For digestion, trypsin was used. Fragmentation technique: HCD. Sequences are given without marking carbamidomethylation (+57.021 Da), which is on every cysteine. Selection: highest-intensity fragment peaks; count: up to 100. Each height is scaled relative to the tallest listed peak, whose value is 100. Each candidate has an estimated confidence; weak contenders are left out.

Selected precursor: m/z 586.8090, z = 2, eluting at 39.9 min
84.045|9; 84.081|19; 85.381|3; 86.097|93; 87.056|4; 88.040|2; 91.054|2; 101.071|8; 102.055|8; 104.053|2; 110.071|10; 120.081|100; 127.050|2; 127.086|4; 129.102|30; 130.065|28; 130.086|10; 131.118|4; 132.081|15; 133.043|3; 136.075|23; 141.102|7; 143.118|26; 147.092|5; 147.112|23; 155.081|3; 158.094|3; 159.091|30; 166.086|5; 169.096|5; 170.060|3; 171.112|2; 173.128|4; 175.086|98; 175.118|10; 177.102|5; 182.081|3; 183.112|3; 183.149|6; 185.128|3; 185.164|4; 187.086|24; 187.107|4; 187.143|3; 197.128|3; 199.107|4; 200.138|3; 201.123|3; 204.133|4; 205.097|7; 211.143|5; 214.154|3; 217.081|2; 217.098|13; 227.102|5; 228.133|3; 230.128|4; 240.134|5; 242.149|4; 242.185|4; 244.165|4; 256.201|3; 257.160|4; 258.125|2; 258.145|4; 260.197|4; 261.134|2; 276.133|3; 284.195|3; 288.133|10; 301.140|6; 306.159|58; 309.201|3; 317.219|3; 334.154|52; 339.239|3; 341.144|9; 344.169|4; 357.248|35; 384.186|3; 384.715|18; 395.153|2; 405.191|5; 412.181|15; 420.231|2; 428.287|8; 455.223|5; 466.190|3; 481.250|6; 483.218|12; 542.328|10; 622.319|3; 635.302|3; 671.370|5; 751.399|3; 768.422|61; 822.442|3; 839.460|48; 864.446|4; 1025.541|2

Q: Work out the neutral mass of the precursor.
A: The calculation (m/z − 1.00728) × 2 returns 1171.603 Da.

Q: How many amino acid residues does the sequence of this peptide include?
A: It has 10 residues.

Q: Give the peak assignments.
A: {"84.045": "immonium E-H2O", "84.081": "immonium K-NH3", "86.097": "immonium L/I", "87.056": "immonium N", "102.055": "immonium E", "120.081": "immonium F", "129.102": "y1-H2O", "130.086": "y1-NH3", "141.102": "internal-AP-CO", "147.112": "y1", "159.091": "immonium W", "169.096": "internal-AP", "183.149": "internal-PL-CO", "199.107": "internal-PE-CO", "211.143": "internal-PL", "227.102": "internal-PE", "230.128": "internal-WA-CO", "242.185": "y2-H2O", "258.125": "internal-WA", "260.197": "y2", "306.159": "a2", "334.154": "b2", "339.239": "y3-H2O", "341.144": "internal-PEN", "357.248": "y3", "384.715": "y7²⁺", "405.191": "b3", "412.181": "internal-APEN", "420.231": "y8²⁺", "428.287": "y4", "542.328": "y5", "622.319": "internal-PENAPL", "671.370": "y6", "751.399": "y7-NH3", "768.422": "y7", "839.460": "y8", "1025.541": "y9"}

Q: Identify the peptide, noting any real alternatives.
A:
1. FWAPENAPLK (confidence 0.99)

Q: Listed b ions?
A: b2 and b3.